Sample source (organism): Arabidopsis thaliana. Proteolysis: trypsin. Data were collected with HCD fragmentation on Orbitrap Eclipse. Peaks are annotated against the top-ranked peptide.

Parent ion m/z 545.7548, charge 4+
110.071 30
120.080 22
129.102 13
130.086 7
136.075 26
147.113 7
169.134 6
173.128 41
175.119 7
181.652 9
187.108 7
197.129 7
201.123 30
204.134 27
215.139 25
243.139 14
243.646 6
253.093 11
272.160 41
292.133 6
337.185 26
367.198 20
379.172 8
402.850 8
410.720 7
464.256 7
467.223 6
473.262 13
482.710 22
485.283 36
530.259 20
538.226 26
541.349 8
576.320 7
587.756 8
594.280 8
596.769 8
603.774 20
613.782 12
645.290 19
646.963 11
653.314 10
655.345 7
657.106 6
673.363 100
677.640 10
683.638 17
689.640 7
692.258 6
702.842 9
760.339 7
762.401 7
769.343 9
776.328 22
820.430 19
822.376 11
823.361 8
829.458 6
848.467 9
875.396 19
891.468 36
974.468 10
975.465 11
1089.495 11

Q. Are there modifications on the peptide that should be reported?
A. The answer is no.

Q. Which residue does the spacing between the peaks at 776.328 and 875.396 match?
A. The observed gap, 99.068, agrees with the residue mass of valine (V), 99.068.

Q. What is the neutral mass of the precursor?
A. The neutral mass is 2178.990 Da, from (m/z − 1.00728) × 4.

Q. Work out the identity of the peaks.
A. 147.113 is y1 +K; 204.134 is y2 +G; 367.198 is y3 +Y; 530.259 is y4 +Y; 645.290 is y5 +D; 776.328 is y6 +M; 875.396 is y7 +V; 974.468 is y8 +V; 1089.495 is y9 +D; 613.782 is y10 2+ +H; 689.640 is y18 3+; 243.139 is b2 +IE; 603.774 is b11 2+; 402.850 is b11 3+; 653.314 is b12 2+ +V; 702.842 is b13 2+ +V; 129.102 is y1-H2O; 130.086 is y1-NH3; 187.108 is y2-NH3; 823.361 is b8-H2O; 215.139 is a2; 467.223 is int. DTIH; 110.071 is imm. H; 136.075 is imm. Y; 975.465 is y8 iso1

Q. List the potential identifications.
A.
  IETGHSDTIHDVVMDYYGK [firm, 99%]